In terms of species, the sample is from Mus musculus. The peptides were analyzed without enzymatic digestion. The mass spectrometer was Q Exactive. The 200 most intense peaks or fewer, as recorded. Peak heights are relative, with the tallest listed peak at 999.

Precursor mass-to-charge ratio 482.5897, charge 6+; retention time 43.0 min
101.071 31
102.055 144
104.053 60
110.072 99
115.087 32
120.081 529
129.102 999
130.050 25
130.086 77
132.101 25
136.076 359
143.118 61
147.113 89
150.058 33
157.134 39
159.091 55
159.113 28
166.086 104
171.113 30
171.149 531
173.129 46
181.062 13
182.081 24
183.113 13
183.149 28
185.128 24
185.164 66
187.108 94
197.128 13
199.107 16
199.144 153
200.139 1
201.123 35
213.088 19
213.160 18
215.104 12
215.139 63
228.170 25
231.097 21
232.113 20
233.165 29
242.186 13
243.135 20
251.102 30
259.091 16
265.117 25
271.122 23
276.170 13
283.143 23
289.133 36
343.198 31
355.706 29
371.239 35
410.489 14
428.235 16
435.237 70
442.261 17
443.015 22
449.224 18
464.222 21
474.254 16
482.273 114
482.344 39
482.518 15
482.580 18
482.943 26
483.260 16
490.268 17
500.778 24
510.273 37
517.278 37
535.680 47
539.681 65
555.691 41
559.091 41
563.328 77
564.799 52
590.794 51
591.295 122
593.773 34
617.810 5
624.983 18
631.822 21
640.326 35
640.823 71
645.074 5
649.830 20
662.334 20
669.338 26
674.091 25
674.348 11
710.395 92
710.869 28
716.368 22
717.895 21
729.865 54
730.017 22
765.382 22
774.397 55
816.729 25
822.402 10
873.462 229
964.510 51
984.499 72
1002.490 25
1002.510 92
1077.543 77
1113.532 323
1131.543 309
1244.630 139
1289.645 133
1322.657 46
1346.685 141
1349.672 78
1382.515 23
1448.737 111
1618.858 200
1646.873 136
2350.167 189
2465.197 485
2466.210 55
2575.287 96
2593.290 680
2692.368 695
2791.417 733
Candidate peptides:
1. VVVKDYGKESQAKDVIEEYFKC[+57.0215]KK 0.99
Monoisotopic mass: 2889.4946 Da | Matched intensity: 73% | Bond coverage: 16 of 23 | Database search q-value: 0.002
Explained peaks:
- 147.11: y1+
- 435.24: y3+
- 563.33: y4+
- 710.40: y5+
- 355.71: y5++
- 873.46: y6+
- 1002.51: y7+
- 1131.54: y8+
- 1244.63: y9+
- 729.87: y11++
- 624.98: y15+++
- 2350.17: y19+
- 2465.20: y20+
- 822.40: y20+++
- 2593.29: y21+
- 2692.37: y22+
- 1346.69: y22++
- 2791.42: y23+
- 199.14: b2+
- 774.40: b14++
- 1646.87: b15+
- 129.10: y1-H2O+
- 130.09: y1-NH3+
- 984.50: y7-H2O+
- 1113.53: y8-H2O+
- 2575.29: y21-H2O+
- 500.78: b9-H2O++
- 171.15: a2+
- 185.16: internal-VI-CO
- 187.11: internal-DV-CO
- 200.14: internal-AK
- 213.16: internal-VI
- 215.10: internal-DV
- 215.14: internal-IE-CO
- 228.17: internal-VK
- 231.10: internal-EE-CO
- 243.14: internal-IE
- 259.09: internal-EE
- 276.17: internal-FK
- 289.13: internal-KC[+57.0215]
- 343.20: internal-VKD
- 442.26: internal-VVKD
- 101.07: immonium Q
- 102.06: immonium E
- 120.08: immonium F
- 136.08: immonium Y
- 2466.21: y20+ 13C